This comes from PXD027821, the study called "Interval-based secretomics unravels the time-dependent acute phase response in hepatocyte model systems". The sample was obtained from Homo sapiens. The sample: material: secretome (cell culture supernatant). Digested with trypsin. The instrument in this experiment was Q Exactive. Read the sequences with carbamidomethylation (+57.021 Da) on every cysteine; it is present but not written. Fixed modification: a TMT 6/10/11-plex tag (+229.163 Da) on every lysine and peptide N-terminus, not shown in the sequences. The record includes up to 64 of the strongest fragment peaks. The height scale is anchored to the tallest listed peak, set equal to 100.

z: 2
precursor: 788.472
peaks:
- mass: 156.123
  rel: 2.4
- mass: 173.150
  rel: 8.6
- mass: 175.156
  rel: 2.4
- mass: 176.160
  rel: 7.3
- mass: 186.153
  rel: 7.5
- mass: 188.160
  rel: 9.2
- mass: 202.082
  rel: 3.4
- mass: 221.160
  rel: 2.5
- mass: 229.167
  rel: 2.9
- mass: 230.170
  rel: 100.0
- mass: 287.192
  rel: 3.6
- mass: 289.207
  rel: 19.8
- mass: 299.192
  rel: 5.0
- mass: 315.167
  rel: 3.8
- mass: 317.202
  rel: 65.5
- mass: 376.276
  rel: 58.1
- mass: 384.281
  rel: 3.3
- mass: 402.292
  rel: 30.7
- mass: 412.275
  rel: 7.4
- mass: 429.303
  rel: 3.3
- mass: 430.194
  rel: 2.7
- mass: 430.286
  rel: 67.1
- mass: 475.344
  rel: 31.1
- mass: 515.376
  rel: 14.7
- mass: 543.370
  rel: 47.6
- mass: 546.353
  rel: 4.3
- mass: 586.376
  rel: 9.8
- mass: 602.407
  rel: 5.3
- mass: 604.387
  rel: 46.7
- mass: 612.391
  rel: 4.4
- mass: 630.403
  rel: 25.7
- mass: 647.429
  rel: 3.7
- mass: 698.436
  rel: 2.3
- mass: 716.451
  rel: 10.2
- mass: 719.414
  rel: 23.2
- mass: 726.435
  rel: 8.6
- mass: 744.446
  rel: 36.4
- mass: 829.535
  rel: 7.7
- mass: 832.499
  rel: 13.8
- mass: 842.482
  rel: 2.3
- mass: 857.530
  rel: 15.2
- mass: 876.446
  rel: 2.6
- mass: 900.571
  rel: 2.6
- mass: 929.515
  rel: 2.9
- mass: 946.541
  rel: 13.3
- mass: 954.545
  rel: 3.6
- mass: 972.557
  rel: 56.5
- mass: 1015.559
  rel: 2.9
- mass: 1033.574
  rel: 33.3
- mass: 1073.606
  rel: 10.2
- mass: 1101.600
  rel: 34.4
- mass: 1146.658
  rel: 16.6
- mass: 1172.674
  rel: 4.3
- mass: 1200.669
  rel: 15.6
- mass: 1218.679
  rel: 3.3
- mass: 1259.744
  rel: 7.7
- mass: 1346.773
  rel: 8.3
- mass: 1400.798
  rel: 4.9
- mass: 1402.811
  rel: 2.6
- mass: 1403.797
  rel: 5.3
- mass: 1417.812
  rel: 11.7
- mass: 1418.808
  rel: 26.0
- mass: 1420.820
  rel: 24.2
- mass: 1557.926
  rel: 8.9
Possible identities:
- SLLSNLDEVK	near certain
Modifications: only the fixed ones; Formula: C64[13C]8H124N14[15N]2O22; Monoisotopic mass: 1574.9285 Da; Matched intensity: 83%; Bond coverage: 9 of 9; From protein: Programmed cell death 6-interacting protein (PDCD6IP, Q8WUM4); Position in protein: 554-563; Species: Homo sapiens; Measured neutral mass: 1574.929 Da
Identified fragments: y1 = 376.276, y2 = 475.344, y3 = 604.387, y4 = 719.414, y5 = 832.499, y6 = 946.541, y7 = 1033.574, y8 = 1146.658, y9 = 1259.744, b1 = 317.202, b2 = 430.286, b3 = 543.370, b4 = 630.403, b5 = 744.446, b6 = 857.530, b7 = 972.557, b8 = 1101.600, b9 = 1200.669, y3-H2O = 586.376, y6-NH3 = 929.515, y7-H2O = 1015.559, b2-H2O = 412.275, b4-H2O = 612.391, b5-H2O = 726.435, b7-H2O = 954.545, a1 = 289.207, a2 = 402.292, a3 = 515.376, a4 = 602.407, a5 = 716.451, a6 = 829.535, a8 = 1073.606, a9 = 1172.674, internal SN = 202.082, internal LSN = 315.167, internal SNLD = 430.194, intact tag = 230.170